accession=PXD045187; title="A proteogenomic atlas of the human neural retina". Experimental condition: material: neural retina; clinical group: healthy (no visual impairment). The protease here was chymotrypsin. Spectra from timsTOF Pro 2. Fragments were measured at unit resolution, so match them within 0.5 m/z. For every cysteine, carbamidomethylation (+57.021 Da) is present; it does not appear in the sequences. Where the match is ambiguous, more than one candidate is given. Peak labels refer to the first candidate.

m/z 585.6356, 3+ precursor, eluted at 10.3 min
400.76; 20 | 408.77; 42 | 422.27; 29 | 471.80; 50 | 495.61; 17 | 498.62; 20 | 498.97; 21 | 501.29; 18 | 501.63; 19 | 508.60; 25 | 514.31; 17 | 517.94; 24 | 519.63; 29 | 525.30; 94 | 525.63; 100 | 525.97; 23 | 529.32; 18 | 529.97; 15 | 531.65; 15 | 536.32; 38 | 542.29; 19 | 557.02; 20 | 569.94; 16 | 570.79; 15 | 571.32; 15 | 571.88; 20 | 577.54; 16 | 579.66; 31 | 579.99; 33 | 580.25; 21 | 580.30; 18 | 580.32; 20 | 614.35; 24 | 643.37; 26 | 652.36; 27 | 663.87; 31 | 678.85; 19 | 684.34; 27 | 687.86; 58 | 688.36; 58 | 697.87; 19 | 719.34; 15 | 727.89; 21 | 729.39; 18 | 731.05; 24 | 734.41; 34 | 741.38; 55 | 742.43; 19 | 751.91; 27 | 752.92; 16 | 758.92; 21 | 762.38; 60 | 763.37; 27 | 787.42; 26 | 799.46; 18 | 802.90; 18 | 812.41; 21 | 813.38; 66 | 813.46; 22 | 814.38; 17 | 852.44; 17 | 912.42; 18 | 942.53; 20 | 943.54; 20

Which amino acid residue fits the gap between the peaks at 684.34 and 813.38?
For a gap of 129.04, the match is glutamate (E), with residue mass 129.04.

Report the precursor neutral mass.
1753.885 Da, obtained as 3 × (m/z − 1.00728).

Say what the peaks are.
684.34 (y6) | 813.38 (y7) | 912.42 (y8) | 557.02 (y10^2+) | 734.41 (y13^2+) | 643.37 (b6) | 422.27 (b8^2+) | 942.53 (b9) | 471.80 (b9^2+) | 536.32 (b10^2+) | 687.86 (b13^2+) | 751.91 (b14^2+) | 787.42 (b15^2+) | 525.63 (b15^3+)

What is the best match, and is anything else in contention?
1. TGEKRATVVESSEKAY (prob. 99%)

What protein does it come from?
14-3-3 protein gamma (YWHAG, P61981), residues 139 to 154.

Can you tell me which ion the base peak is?
The annotation at m/z 525.63 is b15^3+, which stands for the first 15 residues (TGEKRATVVESSEKA), charge 3+.